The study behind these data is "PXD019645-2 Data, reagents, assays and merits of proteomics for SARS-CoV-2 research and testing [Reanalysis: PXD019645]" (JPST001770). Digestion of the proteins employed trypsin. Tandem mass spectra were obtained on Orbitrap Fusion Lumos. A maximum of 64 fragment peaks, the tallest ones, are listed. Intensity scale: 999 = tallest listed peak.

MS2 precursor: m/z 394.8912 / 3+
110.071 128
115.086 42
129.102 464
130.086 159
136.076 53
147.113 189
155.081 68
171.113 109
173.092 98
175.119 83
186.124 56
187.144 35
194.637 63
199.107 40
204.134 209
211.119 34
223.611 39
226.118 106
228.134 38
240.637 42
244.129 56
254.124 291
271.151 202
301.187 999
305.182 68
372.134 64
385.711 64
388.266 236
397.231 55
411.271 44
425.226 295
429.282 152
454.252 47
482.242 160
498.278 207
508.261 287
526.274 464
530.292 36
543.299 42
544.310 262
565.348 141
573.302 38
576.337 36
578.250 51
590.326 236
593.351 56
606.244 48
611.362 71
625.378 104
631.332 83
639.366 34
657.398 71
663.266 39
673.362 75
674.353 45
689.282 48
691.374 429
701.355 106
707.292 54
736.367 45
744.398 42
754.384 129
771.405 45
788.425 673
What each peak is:
  301.187 y3
  129.102 y1-H2O
  526.274 b5
  425.226 b4
  254.124 b2-NH3
  508.261 b5-H2O
  544.310 y5
  204.134 y2
  498.278 a5
  271.151 b2
  147.113 y1
  130.086 y1-NH3
  429.282 y4
  754.384 b7
  657.398 y6
  155.081 int(PG)
  244.129 int(DK)
  186.124 y2-H2O
  397.231 a4
  736.367 b7-H2O
  411.271 y4-H2O
Ranked matches:
* NRPGTLDKPGK	99%
PTMs: none | Chemical formula: C50H87N17O16 | Calculated monoisotopic mass: 1181.6517 Da | Precursor mass error: +0.1 ppm | Backbone bonds with an ion: 8 of 10 | Measured neutral mass: 1181.652 Da | Stretches of unproven order: N1-R2, P3-G4